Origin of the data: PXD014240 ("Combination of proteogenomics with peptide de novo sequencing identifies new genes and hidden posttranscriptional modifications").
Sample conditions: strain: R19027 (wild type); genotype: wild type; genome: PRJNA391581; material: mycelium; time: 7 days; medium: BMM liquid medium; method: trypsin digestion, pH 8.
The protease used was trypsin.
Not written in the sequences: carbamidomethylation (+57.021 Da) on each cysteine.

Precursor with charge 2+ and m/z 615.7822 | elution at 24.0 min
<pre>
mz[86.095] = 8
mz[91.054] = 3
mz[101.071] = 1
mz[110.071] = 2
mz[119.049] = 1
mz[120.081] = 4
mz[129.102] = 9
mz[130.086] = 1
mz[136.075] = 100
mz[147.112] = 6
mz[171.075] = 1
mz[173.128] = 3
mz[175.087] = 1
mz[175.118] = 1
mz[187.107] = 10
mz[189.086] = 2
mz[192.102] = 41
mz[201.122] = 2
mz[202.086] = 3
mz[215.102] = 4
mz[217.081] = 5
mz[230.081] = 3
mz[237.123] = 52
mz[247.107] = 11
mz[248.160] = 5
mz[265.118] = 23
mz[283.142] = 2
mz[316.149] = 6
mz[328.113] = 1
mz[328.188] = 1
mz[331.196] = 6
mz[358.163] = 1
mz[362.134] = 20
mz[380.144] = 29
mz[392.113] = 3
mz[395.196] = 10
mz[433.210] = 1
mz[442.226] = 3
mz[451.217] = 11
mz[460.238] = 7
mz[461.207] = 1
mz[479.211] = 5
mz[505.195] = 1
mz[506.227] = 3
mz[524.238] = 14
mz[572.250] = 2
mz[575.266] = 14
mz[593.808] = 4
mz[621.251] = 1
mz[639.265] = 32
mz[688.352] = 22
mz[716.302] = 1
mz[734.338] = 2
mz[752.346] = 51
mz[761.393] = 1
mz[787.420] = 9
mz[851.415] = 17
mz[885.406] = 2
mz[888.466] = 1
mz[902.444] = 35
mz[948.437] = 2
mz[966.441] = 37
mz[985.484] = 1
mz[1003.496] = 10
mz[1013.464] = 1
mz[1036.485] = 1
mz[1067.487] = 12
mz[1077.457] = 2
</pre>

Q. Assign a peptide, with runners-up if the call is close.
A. YTDVIDEM[Oxidation]TK - near certain, 99%

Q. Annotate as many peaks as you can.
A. 86.10 (imm L/I), 129.10 (y(1)-18), 130.09 (y(1)-17), 136.08 (imm Y), 147.11 (y(1)), 187.11 (internal-DV-28), 189.09 (internal-TD-28), 215.10 (internal-DV), 217.08 (internal-TD), 237.12 (a(2)), 247.11 (b(2)-18), 248.16 (y(2)), 265.12 (b(2)), 316.15 (internal-TDV), 328.19 (internal-DVI), 331.20 (y(3)-64), 362.13 (b(3)-18), 380.14 (b(3)), 392.11 (internal-DEM[Oxidation]), 395.20 (y(3)), 451.22 (a(4)), 460.24 (y(4)-64), 461.21 (b(4)-18), 479.21 (b(4)), 505.20 (internal-IDEM[Oxidation]), 506.23 (y(4)-18), 524.24 (y(4)), 575.27 (y(5)-64), 621.25 (y(5)-18), 639.27 (y(5)), 688.35 (y(6)-64), 734.34 (y(6)-18), 752.35 (y(6)), 787.42 (y(7)-64), 851.42 (y(7)), 902.44 (y(8)-64), 948.44 (y(8)-18), 966.44 (y(8)), 1003.50 (y(9)-64), 1067.49 (y(9))

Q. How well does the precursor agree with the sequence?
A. The m/z calculates to 615.7816, so the error is +1.0 ppm.